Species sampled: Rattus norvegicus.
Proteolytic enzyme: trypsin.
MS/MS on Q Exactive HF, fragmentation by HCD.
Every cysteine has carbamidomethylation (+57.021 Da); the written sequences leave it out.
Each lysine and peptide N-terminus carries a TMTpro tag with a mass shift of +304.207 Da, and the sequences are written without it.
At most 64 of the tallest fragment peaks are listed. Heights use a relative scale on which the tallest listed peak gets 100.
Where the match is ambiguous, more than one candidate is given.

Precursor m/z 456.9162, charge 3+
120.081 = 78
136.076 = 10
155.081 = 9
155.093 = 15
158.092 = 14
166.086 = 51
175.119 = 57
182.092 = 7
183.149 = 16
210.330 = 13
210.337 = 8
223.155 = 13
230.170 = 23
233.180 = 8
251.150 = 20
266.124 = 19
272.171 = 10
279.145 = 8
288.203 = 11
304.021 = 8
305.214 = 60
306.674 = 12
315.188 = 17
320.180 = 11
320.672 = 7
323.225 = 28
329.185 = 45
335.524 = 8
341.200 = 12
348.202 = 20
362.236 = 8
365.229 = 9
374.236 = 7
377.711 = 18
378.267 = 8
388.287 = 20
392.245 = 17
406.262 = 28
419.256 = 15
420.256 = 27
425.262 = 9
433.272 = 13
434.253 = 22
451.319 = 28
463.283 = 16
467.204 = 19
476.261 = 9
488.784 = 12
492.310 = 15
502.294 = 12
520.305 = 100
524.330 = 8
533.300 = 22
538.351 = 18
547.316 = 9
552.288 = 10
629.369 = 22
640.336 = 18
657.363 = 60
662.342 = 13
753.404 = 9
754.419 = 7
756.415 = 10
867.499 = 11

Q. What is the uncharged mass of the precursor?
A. M = (m/z − 1.00728) × 3 = 1367.727 Da.

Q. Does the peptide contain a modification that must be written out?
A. No, none to report.

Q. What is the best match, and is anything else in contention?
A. TNHPLHQAF (firm, 98%)

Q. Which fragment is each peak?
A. [(120.081, "immonium F"), (166.086, "y1"), (223.155, "int LH-CO"), (251.150, "int LH"), (266.124, "int HQ"), (305.214, "whole tag"), (320.180, "b3-H2O++"), (320.672, "b3-NH3++"), (329.185, "b3++"), (348.202, "int HPL"), (377.711, "b4++"), (378.267, "a1"), (406.262, "b1"), (434.253, "b5++"), (476.261, "int PLHQ"), (492.310, "a2"), (502.294, "b2-H2O"), (520.305, "b2"), (629.369, "a3"), (640.336, "b3-NH3"), (657.363, "b3"), (754.419, "b4"), (867.499, "b5")]

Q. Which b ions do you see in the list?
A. b1, b2, b3, b4 and b5.

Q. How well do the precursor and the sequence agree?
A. With a calculated m/z of 456.9163, the error comes to -0.2 ppm.

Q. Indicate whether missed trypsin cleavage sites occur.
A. Zero.

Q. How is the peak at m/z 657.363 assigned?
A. Peak m/z 657.363 -> b3: the first 3 residues (TNH), charge 1+.